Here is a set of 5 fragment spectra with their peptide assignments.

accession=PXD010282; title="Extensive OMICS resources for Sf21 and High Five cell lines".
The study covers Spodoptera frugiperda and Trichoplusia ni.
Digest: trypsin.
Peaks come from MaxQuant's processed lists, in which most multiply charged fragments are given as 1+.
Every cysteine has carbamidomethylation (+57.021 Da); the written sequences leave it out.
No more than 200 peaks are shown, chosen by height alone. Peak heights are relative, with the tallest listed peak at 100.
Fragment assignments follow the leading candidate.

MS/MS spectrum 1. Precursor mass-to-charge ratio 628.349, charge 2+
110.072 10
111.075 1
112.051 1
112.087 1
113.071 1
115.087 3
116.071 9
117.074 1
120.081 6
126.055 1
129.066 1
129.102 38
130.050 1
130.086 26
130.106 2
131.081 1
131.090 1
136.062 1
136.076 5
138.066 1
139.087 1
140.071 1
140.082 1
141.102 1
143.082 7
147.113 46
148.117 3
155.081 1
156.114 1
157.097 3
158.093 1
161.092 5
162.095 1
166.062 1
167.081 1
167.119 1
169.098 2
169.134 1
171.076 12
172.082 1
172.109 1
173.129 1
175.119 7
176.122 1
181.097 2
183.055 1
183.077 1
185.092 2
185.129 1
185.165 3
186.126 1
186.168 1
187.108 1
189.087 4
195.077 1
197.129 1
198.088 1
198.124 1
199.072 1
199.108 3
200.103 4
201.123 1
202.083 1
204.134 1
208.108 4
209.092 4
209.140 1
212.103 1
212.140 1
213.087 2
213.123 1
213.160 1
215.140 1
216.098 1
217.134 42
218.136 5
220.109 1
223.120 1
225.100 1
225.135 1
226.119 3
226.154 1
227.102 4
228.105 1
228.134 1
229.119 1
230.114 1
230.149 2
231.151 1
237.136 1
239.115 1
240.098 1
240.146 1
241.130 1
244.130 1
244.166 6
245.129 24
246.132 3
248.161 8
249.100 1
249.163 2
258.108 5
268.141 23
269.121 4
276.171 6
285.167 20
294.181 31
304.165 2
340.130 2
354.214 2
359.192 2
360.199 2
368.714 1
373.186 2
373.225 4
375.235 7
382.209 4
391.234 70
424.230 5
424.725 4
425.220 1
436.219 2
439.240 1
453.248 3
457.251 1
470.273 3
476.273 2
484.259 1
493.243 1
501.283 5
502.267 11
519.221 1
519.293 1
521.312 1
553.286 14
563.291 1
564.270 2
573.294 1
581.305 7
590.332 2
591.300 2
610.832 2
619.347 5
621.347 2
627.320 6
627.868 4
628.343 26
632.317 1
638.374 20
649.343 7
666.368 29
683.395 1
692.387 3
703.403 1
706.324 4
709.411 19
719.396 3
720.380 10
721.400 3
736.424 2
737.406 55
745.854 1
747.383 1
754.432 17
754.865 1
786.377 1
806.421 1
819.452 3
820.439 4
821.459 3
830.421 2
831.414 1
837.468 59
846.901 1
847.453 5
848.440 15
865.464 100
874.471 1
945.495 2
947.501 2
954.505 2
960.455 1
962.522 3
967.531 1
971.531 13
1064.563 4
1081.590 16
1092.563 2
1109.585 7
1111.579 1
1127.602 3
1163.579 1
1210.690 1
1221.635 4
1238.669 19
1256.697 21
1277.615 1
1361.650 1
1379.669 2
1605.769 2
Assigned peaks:
147.113 y1 +K
294.181 y2 +F
391.234 y3 +P
519.293 y4 +Q
590.332 y5 +A
874.471 y8 +GNL
971.531 y9 +P
285.167 b2 +QR
439.240 b4 +PG
553.286 b5 +N
666.368 b6 +L
737.406 b7 +A
865.464 b8 +Q
962.522 b9 +P
1109.585 b10 +F
129.102 y1-H2O
130.086 y1-NH3
276.171 y2-H2O
373.225 y3-H2O
501.283 y4-H2O
502.267 y4-NH3
954.505 y9-NH3
268.141 b2-NH3
649.343 b6-NH3
719.396 b7-H2O
720.380 b7-NH3
360.199 b7-H2O++
847.453 b8-H2O
848.440 b8-NH3
424.230 b8-H2O++
424.725 b8-NH3++
945.495 b9-NH3
1092.563 b10-NH3
638.374 a6
709.411 a7
837.468 a8
1081.590 a10
619.347 precursor-H2O++
155.081 internal-PG
172.109 internal-AQ-CO
185.129 internal-LA
198.124 internal-QP-CO
200.103 internal-AQ
217.134 internal-PF-CO
226.119 internal-QP
228.134 internal-NL
245.129 internal-PF
373.186 internal-QPF
382.209 internal-PGNL
453.248 internal-PGNLA
581.305 internal-PGNLAQ
112.087 immonium R-NH3
120.081 immonium F
130.106 y1-H2O 13C
131.090 y1-NH3 13C
148.117 y1 13C
218.136 internal-PF-CO 13C
246.132 internal-PF 13C
Match: QRPGNLAQPFK
ID confidence: 0.99
Share of listed intensity explained: 70%; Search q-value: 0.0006; Protein: SFRICE_000145 (LOC118276001, A0A2H1W8M4); Observed mass: 1254.683 Da

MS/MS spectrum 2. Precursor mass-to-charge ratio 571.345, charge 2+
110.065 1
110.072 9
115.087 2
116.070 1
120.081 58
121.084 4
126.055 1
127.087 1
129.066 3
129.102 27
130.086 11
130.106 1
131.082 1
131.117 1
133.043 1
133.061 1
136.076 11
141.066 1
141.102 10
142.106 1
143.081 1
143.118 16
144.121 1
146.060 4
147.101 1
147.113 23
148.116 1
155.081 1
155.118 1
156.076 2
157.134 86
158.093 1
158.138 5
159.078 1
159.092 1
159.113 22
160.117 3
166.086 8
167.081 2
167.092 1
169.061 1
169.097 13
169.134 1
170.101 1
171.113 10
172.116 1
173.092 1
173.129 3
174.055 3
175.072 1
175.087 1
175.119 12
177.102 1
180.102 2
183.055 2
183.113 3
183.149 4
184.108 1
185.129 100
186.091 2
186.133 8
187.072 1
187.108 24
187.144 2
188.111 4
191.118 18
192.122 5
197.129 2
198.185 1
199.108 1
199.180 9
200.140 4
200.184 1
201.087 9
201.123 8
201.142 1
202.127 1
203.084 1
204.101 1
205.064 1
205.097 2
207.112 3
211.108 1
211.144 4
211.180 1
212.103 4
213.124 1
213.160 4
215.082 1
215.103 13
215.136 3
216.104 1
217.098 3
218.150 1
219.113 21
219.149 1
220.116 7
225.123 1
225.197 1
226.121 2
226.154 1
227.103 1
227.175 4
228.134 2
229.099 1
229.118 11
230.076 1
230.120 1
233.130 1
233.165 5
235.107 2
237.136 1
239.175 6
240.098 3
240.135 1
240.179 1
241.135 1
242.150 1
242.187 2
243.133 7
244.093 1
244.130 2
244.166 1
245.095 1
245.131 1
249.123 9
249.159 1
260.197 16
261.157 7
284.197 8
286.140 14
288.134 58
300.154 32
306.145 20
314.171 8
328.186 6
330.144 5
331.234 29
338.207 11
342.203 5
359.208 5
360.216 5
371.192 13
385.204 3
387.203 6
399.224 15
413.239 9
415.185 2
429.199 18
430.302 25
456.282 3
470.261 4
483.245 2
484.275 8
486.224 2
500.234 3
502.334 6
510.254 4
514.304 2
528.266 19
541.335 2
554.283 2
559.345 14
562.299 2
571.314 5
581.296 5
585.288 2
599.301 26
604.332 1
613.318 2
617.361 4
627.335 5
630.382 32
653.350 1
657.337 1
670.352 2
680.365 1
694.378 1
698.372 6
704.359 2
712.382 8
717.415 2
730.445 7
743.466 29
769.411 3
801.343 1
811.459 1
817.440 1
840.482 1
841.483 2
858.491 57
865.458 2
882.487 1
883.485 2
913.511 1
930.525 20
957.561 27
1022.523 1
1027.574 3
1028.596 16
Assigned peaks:
147.113 y1 +K
260.197 y2 +L
331.234 y3 +A
430.302 y4 +V
559.345 y5 +E
630.382 y6 +A
743.466 y7 +L
858.491 y8 +D
957.561 y9 +V
1028.596 y10 +A
185.129 b2 +LA
284.197 b3 +V
399.224 b4 +D
712.382 b7 +LAE
811.459 b8 +V
882.487 b9 +A
129.102 y1-H2O
130.086 y1-NH3
242.187 y2-H2O
541.335 y5-H2O
840.482 y8-H2O
694.378 b7-H2O
157.134 a2
286.140 internal-AVD
300.154 internal-DLA
314.171 internal-LAE
328.186 internal-VDL
371.192 internal-AEVA
413.239 internal-LAEV
429.199 internal-DLAE
130.106 y1-H2O 13C
148.116 y1 13C
158.138 a2 13C
186.133 b2 13C
Match: LAVDLAEVALK
ID confidence: 0.99
Share of listed intensity explained: 46%; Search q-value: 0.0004; Observed mass: 1140.675 Da

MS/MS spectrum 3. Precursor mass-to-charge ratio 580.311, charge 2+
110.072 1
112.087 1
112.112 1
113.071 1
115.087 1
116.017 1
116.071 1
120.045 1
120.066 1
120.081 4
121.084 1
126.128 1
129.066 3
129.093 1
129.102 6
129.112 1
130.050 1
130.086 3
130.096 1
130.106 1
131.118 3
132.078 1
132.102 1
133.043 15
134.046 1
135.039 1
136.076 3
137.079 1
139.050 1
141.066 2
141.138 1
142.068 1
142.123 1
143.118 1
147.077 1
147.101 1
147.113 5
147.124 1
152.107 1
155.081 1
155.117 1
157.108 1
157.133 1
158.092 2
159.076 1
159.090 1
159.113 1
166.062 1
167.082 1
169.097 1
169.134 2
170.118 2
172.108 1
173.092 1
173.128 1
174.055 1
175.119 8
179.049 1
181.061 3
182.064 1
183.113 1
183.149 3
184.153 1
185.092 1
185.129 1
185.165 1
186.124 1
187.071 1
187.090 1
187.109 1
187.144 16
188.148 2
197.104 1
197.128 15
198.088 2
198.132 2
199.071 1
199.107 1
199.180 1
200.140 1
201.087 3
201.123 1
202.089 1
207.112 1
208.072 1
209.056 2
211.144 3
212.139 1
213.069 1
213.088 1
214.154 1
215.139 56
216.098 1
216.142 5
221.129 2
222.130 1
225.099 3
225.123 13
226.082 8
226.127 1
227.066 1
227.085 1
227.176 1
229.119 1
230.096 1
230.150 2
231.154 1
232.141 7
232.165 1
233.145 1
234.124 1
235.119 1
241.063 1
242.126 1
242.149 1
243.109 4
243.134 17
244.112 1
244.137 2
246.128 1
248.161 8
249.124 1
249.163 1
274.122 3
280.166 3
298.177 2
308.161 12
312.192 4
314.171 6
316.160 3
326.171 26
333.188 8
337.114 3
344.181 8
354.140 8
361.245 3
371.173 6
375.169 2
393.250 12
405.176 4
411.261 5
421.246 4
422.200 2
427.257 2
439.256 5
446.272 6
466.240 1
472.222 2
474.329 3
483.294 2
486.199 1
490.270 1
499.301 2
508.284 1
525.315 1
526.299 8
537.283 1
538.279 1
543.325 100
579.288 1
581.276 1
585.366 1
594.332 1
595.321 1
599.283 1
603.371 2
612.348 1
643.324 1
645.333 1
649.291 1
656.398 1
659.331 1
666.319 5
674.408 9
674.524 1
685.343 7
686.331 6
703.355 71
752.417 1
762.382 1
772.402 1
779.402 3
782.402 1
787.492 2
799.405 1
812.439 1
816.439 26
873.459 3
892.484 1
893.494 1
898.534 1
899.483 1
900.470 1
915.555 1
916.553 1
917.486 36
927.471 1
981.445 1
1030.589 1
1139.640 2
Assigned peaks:
175.119 y1 +R
232.141 y2 +G
333.188 y3 +T
446.272 y4 +L
543.325 y5 +P
703.355 y6 +C
816.439 y7 +L
917.486 y8 +T
243.134 b2 +EL
344.181 b3 +T
157.108 y1-H2O
158.092 y1-NH3
316.160 y3-NH3
525.315 y5-H2O
526.299 y5-NH3
685.343 y6-H2O
686.331 y6-NH3
799.405 y7-NH3
899.483 y8-H2O
225.123 b2-H2O
326.171 b3-H2O
439.256 b4-H2O
599.283 b5-H2O
215.139 a2
141.066 internal-TG-H2O
159.076 internal-TG
183.149 internal-PL-CO
211.144 internal-PL
246.128 internal-LC-CO
274.122 internal-LC
312.192 internal-PLT
371.173 internal-LCP
375.169 internal-TLC
472.222 internal-TLCP
112.087 immonium R-NH3
129.112 immonium R
133.043 immonium C(cam)
134.046 immonium C(cam) 13C
142.068 internal-TG-H2O 13C
184.153 internal-PL-CO 13C
216.142 a2 13C
226.127 b2-H2O 13C
233.145 y2 13C
244.137 b2 13C
Match: ELTLCPLTGR
ID confidence: 0.99
Share of listed intensity explained: 64%; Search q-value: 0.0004; Observed mass: 1158.607 Da

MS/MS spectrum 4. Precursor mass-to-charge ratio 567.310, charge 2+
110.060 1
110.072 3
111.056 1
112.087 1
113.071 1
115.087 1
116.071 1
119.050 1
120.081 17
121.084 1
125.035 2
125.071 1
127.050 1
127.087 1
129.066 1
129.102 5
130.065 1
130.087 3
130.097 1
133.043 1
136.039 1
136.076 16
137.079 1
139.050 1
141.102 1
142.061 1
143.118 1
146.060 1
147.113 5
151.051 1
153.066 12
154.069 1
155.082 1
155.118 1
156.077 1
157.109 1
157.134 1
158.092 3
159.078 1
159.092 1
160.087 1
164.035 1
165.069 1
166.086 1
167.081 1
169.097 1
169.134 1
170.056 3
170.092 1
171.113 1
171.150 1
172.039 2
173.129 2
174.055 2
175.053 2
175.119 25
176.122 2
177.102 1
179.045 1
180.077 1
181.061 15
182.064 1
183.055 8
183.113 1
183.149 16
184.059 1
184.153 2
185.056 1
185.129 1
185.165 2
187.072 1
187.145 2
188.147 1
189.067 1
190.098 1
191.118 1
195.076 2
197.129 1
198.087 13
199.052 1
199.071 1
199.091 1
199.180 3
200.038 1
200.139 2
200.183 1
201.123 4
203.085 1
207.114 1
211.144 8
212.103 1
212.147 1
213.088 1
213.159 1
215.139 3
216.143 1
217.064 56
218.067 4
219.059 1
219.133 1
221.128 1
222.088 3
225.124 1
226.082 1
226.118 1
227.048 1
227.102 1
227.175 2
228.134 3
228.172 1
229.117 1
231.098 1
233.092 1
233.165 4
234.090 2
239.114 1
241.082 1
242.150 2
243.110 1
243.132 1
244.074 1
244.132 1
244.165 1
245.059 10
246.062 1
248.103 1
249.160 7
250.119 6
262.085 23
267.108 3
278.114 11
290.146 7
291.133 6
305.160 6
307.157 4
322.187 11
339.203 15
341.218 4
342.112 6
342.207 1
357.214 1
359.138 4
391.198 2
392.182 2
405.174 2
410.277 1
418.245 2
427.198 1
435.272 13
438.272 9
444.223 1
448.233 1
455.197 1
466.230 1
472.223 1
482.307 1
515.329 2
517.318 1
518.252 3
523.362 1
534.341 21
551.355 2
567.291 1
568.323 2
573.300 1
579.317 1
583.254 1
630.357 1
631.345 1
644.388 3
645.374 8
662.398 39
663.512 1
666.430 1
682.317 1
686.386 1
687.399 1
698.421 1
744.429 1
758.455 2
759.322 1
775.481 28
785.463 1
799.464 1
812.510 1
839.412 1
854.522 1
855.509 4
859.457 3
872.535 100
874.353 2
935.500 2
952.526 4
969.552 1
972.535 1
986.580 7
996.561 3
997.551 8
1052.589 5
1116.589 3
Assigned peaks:
175.119 y1 +R
322.187 y2 +F
435.272 y3 +I
534.341 y4 +V
662.398 y5 +Q
775.481 y6 +L
872.535 y7 +P
986.580 y8 +N
262.085 b2 +M[+15.9949]N
359.138 b3 +P
472.223 b4 +L
157.109 y1-H2O
158.092 y1-NH3
305.160 y2-NH3
418.245 y3-NH3
517.318 y4-NH3
645.374 y5-NH3
758.455 y6-NH3
855.509 y7-NH3
969.552 y8-NH3
198.087 b2-CH4SO
244.074 b2-H2O
245.059 b2-NH3
342.112 b3-NH3
455.197 b4-NH3
583.254 b5-NH3
682.317 b6-NH3
234.090 a2
183.149 internal-PL-CO
185.165 internal-VI-CO
200.139 internal-QV-CO
211.144 internal-PL
212.103 internal-NP
213.159 internal-VI
228.134 internal-QV
242.150 internal-LQ
339.203 internal-PLQ
341.218 internal-LQV
438.272 internal-PLQV
551.355 internal-PLQVI
698.421 internal-PLQVIF
112.087 immonium R-NH3
120.081 immonium F
121.084 immonium F 13C
176.122 y1 13C
184.153 internal-PL-CO 13C
199.091 b2-CH4SO 13C
212.147 internal-PL 13C
246.062 b2-NH3 13C
Match: M[+15.9949]NPLQVIFR
ID confidence: 0.99
Share of listed intensity explained: 56%; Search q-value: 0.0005; Protein: Protein FAM76A isoform X1 (LOC118268358, A0A2H1VKW1); Observed mass: 1132.605 Da

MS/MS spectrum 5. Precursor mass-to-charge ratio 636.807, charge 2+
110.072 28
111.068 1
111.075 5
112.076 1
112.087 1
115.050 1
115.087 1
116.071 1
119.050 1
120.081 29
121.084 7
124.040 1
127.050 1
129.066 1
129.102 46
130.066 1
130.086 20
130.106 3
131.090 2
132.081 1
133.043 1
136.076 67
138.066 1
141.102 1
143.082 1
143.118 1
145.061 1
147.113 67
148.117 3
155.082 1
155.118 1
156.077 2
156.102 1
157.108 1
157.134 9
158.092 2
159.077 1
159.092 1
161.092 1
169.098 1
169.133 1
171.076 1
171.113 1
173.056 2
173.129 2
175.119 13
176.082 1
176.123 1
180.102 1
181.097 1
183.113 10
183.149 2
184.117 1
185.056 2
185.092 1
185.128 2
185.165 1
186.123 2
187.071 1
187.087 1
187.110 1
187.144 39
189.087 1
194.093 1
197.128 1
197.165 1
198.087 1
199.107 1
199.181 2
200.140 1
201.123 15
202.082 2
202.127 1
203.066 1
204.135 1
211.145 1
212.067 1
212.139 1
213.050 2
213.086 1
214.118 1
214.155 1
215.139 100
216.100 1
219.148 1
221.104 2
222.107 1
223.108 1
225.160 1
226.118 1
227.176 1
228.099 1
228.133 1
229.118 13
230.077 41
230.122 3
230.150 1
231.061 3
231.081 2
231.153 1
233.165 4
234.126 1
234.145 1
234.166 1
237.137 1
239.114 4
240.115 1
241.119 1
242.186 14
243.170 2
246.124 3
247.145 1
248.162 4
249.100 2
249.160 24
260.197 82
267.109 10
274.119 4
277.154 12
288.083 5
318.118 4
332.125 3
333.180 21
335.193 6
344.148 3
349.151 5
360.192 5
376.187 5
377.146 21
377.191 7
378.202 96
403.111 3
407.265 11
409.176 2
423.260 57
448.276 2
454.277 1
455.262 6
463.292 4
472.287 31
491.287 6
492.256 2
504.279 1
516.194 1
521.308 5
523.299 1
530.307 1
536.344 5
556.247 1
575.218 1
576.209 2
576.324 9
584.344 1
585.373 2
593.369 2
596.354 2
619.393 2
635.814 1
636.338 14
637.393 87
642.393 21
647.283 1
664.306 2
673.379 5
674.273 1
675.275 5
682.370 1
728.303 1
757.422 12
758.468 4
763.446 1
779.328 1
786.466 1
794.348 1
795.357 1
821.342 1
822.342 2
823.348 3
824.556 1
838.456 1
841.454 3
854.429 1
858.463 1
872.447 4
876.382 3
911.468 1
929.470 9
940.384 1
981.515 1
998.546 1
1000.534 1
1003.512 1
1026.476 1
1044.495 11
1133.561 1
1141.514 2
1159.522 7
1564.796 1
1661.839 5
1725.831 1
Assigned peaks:
175.119 y1 +R
472.287 y4 +PTV
585.373 y5 +L
642.393 y6 +G
757.422 y7 +D
872.447 y8 +D
929.470 y9 +G
1044.495 y10 +D
1159.522 y11 +D
229.118 b2 +LD
344.148 b3 +D
516.194 b5 +GD
157.108 y1-H2O
158.092 y1-NH3
454.277 y4-H2O
455.262 y4-NH3
854.429 y8-H2O
1026.476 y10-H2O
1141.514 y11-H2O
201.123 a2
112.087 immonium R-NH3
176.123 y1 13C
202.127 a2 13C
230.122 b2 13C
Match: LDDGDDGLPTVR
ID confidence: 0.90
Share of listed intensity explained: 12%; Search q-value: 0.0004; Protein: Trehalase (SFRICE_034622, A0A2H1WC95); Observed mass: 1271.599 Da